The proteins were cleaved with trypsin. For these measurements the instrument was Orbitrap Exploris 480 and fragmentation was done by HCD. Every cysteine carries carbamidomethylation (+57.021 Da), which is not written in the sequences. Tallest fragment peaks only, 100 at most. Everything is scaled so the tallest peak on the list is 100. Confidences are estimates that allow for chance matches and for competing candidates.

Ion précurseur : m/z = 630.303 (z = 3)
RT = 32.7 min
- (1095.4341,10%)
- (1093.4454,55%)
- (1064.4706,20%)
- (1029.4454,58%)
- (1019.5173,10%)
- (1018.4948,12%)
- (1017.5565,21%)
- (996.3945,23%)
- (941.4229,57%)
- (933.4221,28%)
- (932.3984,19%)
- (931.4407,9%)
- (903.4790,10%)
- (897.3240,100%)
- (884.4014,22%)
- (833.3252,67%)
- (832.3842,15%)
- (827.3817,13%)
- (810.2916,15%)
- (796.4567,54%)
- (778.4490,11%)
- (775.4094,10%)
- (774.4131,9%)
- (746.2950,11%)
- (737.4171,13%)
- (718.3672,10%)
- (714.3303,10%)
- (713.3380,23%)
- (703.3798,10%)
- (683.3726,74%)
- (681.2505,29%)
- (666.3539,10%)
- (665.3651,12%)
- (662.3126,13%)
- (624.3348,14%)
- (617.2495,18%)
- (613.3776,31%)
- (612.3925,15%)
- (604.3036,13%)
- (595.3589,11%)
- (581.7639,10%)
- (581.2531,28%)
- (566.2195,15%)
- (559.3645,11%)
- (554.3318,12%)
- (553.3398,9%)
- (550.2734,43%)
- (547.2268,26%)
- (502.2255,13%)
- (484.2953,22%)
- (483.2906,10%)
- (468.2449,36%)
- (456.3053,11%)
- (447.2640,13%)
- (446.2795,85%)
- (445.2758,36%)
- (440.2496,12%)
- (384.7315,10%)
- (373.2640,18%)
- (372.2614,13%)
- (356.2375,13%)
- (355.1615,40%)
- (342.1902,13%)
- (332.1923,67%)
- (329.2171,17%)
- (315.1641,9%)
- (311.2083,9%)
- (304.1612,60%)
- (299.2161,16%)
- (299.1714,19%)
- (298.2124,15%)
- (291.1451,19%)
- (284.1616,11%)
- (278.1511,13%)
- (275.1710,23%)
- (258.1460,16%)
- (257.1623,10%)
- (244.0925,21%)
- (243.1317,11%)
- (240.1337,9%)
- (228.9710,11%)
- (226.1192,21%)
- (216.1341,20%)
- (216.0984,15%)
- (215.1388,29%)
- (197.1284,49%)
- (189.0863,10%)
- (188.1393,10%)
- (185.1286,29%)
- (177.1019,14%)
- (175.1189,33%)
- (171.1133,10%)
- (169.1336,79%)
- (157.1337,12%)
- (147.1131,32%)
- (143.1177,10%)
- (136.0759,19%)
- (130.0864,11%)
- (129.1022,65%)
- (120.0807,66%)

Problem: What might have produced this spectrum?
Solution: SKLPQEIPVSEDM(+15.99)DER (confident, 99%)

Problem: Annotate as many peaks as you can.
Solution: y7 (897.3240) | b6 (683.3726) | y7-64 (833.3252) | y2 (304.1612) | y9-64 (1029.4454) | y9 (1093.4454) | b7 (796.4567) | internal PQE (355.1615) | internal LPQE (468.2449) | y1 (175.1189) | y5 (681.2505) | y9(2+) (547.2268) | y8 (996.3945) | b2 (216.1341) | y8-64 (932.3984) | y5-64 (617.2495) | b3 (329.2171) | y6 (810.2916) | y4 (566.2195) | y4-64 (502.2255) | b6(2+) (342.1902) | b5 (554.3318) | b6-18 (665.3651) | b7-18 (778.4490) | y6-64 (746.2950) | internal PVS (284.1616) | a2 (188.1393) | b3-18 (311.2083)

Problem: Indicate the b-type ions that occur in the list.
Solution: b2, b3, b5, b6 and b7.

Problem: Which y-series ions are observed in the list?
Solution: y1, y2, y4, y5, y6, y7, y8 and y9.

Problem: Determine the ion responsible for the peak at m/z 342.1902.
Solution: m/z 342.1902 corresponds to b6(2+), i.e. the first 6 residues (SKLPQE), charge 2+.